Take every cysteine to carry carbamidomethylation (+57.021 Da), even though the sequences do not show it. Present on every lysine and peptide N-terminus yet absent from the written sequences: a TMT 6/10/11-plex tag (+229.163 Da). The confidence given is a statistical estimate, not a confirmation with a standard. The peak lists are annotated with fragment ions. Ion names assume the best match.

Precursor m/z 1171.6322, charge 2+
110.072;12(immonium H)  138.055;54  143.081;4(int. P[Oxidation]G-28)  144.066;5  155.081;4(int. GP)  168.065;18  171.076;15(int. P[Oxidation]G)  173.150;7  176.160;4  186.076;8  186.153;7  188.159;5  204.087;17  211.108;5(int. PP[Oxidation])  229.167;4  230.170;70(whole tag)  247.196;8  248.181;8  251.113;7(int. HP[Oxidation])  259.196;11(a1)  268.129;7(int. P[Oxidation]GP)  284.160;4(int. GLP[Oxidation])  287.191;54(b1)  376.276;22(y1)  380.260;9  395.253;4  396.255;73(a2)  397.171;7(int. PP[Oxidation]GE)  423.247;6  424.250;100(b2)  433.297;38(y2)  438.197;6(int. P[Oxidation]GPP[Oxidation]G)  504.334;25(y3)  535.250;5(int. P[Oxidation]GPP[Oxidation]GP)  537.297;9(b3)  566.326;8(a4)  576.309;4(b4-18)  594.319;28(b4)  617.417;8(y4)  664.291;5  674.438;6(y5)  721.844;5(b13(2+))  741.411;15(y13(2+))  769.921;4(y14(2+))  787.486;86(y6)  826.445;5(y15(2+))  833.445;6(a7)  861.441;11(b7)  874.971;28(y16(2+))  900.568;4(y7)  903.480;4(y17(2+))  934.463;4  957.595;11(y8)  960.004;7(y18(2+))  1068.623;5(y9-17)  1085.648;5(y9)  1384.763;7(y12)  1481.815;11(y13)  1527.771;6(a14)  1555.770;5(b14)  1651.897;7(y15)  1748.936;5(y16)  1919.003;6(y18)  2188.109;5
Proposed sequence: GHP[Oxidation]GPP[Oxidation]GPP[Oxidation]GEQGLP[Oxidation]GLAGK [0.75]
Measured neutral mass: 2341.250 Da

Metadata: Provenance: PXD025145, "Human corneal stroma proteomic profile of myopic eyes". The sample derives from Homo sapiens. The sample: run type: fraction series; material: corneal stroma tissue (surgical lenticule); clinical group: myopia; tmt channels: low myopia (3 pools) and high myopia (3 pools); fraction: fraction 8. The protease used was trypsin. Precursors were fragmented using HCD; instrument: Q Exactive.